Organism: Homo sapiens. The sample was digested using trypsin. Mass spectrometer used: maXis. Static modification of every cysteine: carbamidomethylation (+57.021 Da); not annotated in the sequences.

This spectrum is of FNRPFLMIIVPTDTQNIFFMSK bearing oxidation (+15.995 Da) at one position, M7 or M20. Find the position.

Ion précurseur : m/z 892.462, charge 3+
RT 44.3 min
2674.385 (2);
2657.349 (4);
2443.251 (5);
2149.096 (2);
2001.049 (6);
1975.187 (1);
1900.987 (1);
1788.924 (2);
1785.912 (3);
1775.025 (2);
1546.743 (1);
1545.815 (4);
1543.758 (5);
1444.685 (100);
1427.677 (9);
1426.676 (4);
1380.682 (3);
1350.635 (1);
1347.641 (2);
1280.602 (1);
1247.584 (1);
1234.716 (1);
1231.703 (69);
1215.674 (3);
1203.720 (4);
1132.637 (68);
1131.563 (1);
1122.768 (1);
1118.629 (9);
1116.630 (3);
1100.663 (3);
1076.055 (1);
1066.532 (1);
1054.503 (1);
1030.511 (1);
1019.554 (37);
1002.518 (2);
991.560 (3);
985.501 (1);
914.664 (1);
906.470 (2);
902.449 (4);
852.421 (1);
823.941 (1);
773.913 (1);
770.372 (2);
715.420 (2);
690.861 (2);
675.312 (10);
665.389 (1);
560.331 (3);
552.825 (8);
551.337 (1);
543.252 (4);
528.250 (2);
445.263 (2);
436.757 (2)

Modification site M20, peptide FNRPFLMIIVPTDTQNIFFM[Oxidation]SK. The assignment to M20 agrees with b9 at 1132.637, b10 at 1231.703 and y12 at 1444.685, while the assignment to M7 does not.

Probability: 99%
Identified fragments:
y4	528.250
y5	675.312
b12²⁺	715.420
y7	902.449
b7	906.470
a8	991.560
b8-NH3	1002.518
b8	1019.554
y8	1030.511
y9	1131.563
b9	1132.637
a10	1203.720
b10	1231.703
y11	1347.641
y12-CH4SO	1380.682
y12-H2O	1426.676
y12-NH3	1427.677
y12	1444.685
y13	1543.758
y16	1900.987
b17	2001.049